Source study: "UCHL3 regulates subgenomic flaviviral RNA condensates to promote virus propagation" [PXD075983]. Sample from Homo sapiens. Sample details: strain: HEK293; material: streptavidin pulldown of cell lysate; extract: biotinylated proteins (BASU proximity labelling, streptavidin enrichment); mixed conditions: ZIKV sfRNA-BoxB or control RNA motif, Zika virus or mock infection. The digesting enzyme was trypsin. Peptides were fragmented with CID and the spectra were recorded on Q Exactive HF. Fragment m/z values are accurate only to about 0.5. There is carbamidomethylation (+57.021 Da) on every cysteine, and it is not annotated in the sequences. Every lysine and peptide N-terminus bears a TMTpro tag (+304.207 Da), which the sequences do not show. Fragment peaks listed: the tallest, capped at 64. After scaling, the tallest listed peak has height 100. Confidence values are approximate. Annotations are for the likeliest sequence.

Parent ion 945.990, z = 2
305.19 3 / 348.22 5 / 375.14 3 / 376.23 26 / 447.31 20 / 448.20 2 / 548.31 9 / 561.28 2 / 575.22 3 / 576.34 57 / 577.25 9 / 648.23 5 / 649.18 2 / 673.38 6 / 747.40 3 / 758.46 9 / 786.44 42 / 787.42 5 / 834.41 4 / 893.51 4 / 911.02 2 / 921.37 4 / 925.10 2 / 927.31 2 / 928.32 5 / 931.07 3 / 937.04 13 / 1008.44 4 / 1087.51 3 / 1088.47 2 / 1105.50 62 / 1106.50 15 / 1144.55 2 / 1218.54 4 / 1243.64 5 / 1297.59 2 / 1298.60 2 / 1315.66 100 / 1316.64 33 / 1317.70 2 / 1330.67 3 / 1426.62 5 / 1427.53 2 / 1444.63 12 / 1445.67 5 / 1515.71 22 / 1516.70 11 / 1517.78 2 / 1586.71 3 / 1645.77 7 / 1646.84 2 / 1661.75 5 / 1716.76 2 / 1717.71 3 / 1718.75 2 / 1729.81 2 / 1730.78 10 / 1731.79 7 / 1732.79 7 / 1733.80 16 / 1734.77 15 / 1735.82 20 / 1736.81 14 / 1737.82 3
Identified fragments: 375.14: y3; 561.28: y5; 648.23: y6; 747.40: y7; 834.41: y8; 921.37: y9; 1008.44: y10; 1105.50: y11; 1218.54: y12; 1315.66: y13; 1444.63: y14; 1515.71: y15; 376.23: b1; 447.31: b2; 576.34: b3; 673.38: b4; 786.44: b5; 1144.55: b9; 1243.64: b10; 1330.67: b11; 1645.77: b14; 1716.76: b15; 1087.51: y11-H2O; 1297.59: y13-H2O; 1426.62: y14-H2O; 348.22: a1; 548.31: a3; 758.46: a5 or y15++; 937.04: p-H2O++; 448.20: b2 iso1; 577.25: b3 iso1; 649.18: y6 iso1; 787.42: b5 iso1; 1106.50: y11 iso1; 1316.64: y13 iso1; 1427.53: y14-H2O iso1; 1445.67: y14 iso1; 1646.84: b14 iso1; 1717.71: b15 iso1
Matches:
#1 AAEPLPSSSVSGEEAR (secure, 99%)
Modifications: only the fixed ones; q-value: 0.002; From protein: Histone-lysine N-methyltransferase SETD1A (SETD1A, O15047); Position in protein: 755-770; Protein's organism: Homo sapiens; Measured neutral mass: 1889.965 Da; Specificity: one end was not made by the enzyme; Stretches of unproven order: G12-E13